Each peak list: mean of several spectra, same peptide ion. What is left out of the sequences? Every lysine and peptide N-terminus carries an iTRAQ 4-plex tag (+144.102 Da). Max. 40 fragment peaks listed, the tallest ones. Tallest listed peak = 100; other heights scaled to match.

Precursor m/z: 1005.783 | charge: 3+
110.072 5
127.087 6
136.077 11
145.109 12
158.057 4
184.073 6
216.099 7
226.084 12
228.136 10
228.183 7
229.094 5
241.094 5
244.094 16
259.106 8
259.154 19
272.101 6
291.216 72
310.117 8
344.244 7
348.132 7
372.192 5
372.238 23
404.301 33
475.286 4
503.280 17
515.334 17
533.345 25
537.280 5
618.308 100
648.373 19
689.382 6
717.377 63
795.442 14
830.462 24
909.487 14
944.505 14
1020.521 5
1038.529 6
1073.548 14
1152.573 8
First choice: NIMDVLNEFS[Phospho]SSNGMNENFDELK (less likely, 35%); or NIMDVLNEFSS[Phospho]SNGMNENFDELK (less likely, 35%); or NIMDVLNEFSSS[Phospho]NGMNENFDELK (less likely, 30%)
Fragment matches (first sequence): 291.216 (y1); 404.301 (y2); 533.345 (y3); 648.373 (y4); 795.442 (y5); 909.487 (y6); 1038.529 (y7); 1152.573 (y8); 259.154 (b1); 372.238 (b2); 503.280 (b3); 618.308 (b4); 717.377 (b5); 830.462 (b6); 944.505 (b7); 1073.548 (b8); 515.334 (y3-H2O); 1020.521 (y7-H2O); 344.244 (a2); 475.286 (a3); 689.382 (a5); 216.099 (internal-NE-CO); 226.084 (internal-NE-H2O); 228.136 (internal-LN); 241.094 (internal-SNG-H2O); 244.094 (internal-NE); 259.106 (internal-SNG); 145.109 (cleaved tag)

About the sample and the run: Biological source: Plasmodium falciparum. Tandem mass spectra were obtained by HCD.